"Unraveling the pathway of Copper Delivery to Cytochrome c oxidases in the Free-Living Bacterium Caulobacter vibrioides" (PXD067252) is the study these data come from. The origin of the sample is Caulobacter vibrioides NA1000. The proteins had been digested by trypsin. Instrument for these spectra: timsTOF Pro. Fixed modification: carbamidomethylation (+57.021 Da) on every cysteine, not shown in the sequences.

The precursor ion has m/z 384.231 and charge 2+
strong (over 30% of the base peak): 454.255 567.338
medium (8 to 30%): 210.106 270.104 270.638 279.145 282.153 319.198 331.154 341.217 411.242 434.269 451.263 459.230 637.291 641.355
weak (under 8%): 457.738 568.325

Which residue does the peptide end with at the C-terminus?
R, arginine.

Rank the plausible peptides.
SLLHAAR
ID confidence: very high, 98%

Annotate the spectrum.
b4 451.263, y4 454.255, y5 567.338

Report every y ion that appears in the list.
y4 and y5.

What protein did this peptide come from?
LytR/AlgR-family transcriptional regulator (CCNA_00586, A0A0H3C432), residues 364 to 370.